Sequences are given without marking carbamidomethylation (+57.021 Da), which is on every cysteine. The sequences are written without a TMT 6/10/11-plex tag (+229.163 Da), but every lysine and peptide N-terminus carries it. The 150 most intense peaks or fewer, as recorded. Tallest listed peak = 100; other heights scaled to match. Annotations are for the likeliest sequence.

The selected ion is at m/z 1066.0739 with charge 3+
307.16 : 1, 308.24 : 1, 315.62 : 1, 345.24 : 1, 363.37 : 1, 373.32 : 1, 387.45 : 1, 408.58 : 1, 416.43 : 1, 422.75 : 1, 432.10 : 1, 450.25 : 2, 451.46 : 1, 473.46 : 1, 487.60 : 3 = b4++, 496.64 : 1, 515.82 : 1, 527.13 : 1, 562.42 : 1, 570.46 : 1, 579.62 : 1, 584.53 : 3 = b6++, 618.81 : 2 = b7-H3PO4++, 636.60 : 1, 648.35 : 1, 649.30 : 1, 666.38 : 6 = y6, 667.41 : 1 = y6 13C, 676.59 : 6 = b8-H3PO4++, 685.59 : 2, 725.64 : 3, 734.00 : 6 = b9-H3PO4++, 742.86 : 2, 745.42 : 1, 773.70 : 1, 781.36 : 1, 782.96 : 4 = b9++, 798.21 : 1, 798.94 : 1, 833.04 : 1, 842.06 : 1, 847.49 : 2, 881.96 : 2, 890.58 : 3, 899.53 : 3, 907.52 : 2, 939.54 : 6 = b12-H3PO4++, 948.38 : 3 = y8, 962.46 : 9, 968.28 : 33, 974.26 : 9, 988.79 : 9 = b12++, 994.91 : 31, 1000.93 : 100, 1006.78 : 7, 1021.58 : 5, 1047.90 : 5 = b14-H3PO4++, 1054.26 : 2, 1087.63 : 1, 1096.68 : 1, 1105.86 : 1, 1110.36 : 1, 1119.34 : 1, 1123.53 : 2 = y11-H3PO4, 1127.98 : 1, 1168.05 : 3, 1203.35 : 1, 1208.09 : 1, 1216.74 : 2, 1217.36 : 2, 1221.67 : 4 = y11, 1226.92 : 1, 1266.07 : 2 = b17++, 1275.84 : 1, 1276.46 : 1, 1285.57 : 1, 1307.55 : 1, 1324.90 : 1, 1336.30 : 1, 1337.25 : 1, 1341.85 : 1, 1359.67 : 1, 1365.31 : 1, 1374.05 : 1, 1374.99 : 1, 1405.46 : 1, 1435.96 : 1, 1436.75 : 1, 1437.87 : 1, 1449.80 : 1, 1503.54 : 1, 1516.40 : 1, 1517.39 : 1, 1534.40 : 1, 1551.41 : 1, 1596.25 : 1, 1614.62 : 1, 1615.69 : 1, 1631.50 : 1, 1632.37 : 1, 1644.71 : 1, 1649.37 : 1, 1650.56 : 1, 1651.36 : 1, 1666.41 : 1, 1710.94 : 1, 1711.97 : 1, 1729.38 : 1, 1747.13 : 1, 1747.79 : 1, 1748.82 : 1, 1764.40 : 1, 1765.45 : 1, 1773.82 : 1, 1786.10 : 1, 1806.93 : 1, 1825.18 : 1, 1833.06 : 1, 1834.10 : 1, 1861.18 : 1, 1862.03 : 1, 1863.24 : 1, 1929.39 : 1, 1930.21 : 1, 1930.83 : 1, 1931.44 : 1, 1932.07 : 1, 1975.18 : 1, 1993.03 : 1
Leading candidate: WKAEGHS(+79.97)DDES(+79.97)DSEGS(+79.97)DSESTSR
Conf.: 0.50
Lower-ranked matches: WKAEGHS(+79.97)DDES(+79.97)DS(+79.97)EGSDSESTSR 0.30; WKAEGHS(+79.97)DDESDS(+79.97)EGS(+79.97)DSESTSR 0.10
Protein match: Serine/threonine-protein kinase 26 (STK26, Q9P289)
Position in protein: 294-316
Protein's organism: Homo sapiens

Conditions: This sample is of Homo sapiens origin. Recorded for this sample: strain: ALL-5 primary acute lymphoblastic leukemia cells; material: cells (G1 phase, elutriated); health: acute lymphoblastic leukemia; medium: Iscove's Modified Dulbecco's Medium with supplements; extract: phosphopeptide enriched (TiO2 and Fe-NTA). Protein cleavage by trypsin. Data were collected on Orbitrap Fusion Lumos. Fragments were measured at unit resolution, so match them within 0.5 m/z.